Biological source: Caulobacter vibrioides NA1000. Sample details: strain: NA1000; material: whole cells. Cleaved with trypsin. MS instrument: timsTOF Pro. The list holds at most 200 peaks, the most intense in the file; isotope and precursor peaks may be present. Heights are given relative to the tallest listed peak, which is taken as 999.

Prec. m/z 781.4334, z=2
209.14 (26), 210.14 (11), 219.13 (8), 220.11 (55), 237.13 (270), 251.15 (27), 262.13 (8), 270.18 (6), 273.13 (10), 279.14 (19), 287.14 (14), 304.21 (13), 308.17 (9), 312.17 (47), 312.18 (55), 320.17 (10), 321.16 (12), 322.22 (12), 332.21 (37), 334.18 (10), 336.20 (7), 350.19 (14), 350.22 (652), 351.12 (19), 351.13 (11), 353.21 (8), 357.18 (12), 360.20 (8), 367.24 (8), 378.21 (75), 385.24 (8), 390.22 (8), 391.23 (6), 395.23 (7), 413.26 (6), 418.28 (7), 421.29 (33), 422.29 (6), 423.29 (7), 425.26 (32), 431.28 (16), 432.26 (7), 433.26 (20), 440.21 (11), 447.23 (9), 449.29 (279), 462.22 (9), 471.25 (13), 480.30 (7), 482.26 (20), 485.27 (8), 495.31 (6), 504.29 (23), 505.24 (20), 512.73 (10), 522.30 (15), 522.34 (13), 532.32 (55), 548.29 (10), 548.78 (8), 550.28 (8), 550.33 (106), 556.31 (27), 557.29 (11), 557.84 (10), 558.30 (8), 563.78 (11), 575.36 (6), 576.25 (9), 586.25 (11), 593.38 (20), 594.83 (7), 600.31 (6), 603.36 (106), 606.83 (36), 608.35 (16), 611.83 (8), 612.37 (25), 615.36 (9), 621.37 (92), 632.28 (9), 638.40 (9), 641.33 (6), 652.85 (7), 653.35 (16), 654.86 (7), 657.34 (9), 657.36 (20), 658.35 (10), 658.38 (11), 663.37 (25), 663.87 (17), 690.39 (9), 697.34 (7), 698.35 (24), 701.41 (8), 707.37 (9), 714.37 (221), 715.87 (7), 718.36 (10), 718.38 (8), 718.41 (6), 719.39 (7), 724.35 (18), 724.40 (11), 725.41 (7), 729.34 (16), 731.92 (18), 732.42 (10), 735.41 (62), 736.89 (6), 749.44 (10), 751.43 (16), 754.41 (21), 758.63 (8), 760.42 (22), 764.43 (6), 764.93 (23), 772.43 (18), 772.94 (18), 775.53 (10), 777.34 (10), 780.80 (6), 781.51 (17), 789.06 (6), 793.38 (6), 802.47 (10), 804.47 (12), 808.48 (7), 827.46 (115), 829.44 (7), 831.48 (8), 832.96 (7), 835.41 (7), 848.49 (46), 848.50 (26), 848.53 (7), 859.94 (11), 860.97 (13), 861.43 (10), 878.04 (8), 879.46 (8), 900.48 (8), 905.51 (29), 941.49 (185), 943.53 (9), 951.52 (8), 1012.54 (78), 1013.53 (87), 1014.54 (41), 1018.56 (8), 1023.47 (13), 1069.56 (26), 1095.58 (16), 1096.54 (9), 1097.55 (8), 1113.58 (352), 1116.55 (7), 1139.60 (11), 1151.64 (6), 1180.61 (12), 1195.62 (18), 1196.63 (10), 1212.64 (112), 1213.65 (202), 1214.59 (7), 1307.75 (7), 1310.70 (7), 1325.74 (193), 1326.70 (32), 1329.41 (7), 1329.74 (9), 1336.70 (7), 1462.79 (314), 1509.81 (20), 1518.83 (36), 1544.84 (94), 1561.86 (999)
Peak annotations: 209.14 -> a2+, 219.13 -> b2-H2O+, 237.13 -> b2+, 251.15 -> int HL, 287.14 -> int TAN, 312.18 -> y2+, 322.22 -> a3+, 332.21 -> b3-H2O+, 350.22 -> b3+, 385.24 -> int LVTA, 421.29 -> a4+, 425.26 -> y3+, 431.28 -> b4-H2O+, 449.29 -> b4+, 471.25 -> y8++, 522.34 -> a5+, 532.32 -> b5-H2O+, 548.29 -> y10-H2O++, 548.78 -> y10-NH3++, 550.33 -> b5+, 556.31 -> y4+, 557.29 -> y10++, 593.38 -> a6+, 603.36 -> b6-H2O+, 606.83 -> y11++, 621.37 -> b6+, 654.86 -> y12-NH3++, 657.36 -> y5+, 663.37 -> y12++, 663.87 -> y12++ iso1, 697.34 -> y6-NH3+, 714.37 -> y6+, 718.38 -> b7-NH3+, 719.39 -> b7-NH3+ iso1, 735.41 -> b7+, 772.43 -> prec-H2O++, 827.46 -> y7+, 831.48 -> b8-NH3+, 848.50 -> b8+, 905.51 -> b9+, 941.49 -> y8+, 1012.54 -> y9+, 1095.58 -> y10-H2O+, 1096.54 -> y10-NH3+, 1097.55 -> y10-NH3+ iso1, 1113.58 -> y10+, 1195.62 -> y11-NH3+, 1196.63 -> y11-NH3+ iso1, 1212.64 -> y11+, 1307.75 -> y12-H2O+, 1325.74 -> y12+, 1462.79 -> y13+, 1561.86 -> prec+
Top hit: VHLVTANLGTMLHR
Assignment confidence: 99%
Other possibilities: nothing close
Elemental formula: C68H116N22O18S | Monoisotopic mass: 1560.8559 Da | Cleavages seen: 12 of 13 | Source protein: N-succinylarginine dihydrolase 1 (astB1, Q9AAL4) | Position in protein: 124-137 | Neutral mass: 1560.852 Da | Order not shown by the fragments: H13-R14